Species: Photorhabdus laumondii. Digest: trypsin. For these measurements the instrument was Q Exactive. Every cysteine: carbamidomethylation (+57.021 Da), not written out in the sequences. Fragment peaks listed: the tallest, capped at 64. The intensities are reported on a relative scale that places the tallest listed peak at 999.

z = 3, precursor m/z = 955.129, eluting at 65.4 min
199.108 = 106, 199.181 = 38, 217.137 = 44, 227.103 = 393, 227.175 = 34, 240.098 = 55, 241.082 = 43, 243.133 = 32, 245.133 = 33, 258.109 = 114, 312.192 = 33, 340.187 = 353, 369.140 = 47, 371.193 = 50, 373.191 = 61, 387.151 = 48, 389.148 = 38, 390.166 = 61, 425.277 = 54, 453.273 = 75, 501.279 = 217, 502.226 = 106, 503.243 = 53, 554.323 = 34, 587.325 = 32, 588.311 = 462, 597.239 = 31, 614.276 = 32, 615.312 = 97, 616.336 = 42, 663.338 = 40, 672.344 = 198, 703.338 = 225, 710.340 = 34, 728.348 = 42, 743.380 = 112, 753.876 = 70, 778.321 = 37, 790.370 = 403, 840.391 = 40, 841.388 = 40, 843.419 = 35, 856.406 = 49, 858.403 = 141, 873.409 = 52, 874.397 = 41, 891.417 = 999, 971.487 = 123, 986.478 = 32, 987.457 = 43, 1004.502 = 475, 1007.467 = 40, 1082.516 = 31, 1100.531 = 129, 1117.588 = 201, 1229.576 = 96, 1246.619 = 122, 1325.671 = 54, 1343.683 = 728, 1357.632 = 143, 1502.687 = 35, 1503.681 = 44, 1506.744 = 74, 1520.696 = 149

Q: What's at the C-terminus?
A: Arginine (R).

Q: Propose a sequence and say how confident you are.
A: LMQELQDLEEQYPELITSDSPTQR
Posterior probability: 0.99

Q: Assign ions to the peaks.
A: internal PT at 199.11, internal LI-CO at 199.18, a2 at 217.14, internal PE at 227.10, internal LI at 227.18, internal QE-H2O at 240.10, internal EL at 243.13, b2 at 245.13, internal QE at 258.11, internal PEL at 340.19, internal EEQ-H2O at 369.14, internal QEL at 371.19, b3 at 373.19, internal EEQ at 387.15, internal MQE at 389.15, internal YPE at 390.17, internal PELI at 453.27, y4 at 501.28, internal MQEL at 502.23, internal YPEL at 503.24, internal PELIT at 554.32, a5 at 587.33, y5 at 588.31, b5 at 615.31, y12-H2O(2+) at 663.34, y12(2+) at 672.34, y6 at 703.34, b6 at 743.38, y13(2+) at 753.88, y7 at 790.37, b7-H2O at 840.39, b7-H2O 13C at 841.39, b7 at 858.40, y8-H2O at 873.41, y8-NH3 at 874.40, y8 at 891.42, b8 at 971.49, y9 at 1004.50, b9-H2O at 1082.52, b9 at 1100.53, y10 at 1117.59, b10 at 1229.58, y11 at 1246.62, y12-H2O at 1325.67, y12 at 1343.68, b11 at 1357.63, b12-H2O at 1502.69, b12-NH3 at 1503.68, y13 at 1506.74, b12 at 1520.70

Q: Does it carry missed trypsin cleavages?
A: Count: 0.